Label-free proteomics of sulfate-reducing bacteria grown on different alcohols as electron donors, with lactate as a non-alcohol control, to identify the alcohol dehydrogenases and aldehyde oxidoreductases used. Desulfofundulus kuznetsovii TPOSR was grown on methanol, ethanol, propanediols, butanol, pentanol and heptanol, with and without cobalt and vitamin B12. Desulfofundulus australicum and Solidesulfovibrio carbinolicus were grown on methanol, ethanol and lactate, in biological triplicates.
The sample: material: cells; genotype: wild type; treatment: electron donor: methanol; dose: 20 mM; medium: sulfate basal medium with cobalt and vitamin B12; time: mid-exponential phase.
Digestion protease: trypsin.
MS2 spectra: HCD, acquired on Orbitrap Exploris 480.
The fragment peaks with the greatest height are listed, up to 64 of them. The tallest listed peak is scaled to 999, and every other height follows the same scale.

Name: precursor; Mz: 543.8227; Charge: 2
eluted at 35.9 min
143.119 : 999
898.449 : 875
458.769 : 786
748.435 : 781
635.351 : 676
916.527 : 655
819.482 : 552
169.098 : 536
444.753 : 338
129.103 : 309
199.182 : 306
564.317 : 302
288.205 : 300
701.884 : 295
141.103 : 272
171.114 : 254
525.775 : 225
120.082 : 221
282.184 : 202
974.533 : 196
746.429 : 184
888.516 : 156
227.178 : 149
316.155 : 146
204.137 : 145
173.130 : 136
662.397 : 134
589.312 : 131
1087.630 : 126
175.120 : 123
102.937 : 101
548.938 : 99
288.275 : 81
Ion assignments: {"175.12": "y1", "564.32": "y4", "635.35": "y5", "748.44": "y6", "819.48": "y7", "916.53": "y8", "458.77": "y8^2", "171.11": "b2", "143.12": "a2", "141.10": "int. AP-28", "169.10": "int. AP", "282.18": "int. PAL", "120.08": "imm F"}
Match: VAPALAFLER
Reliability: 0.99
Mods: none | Chemical formula: C51H83N13O13 | Monoisotopic mass: 1085.6233 Da | Precursor error: +6.9 ppm | Matched intensity: 59% | Order taken from the database: V1-A2, F7-E9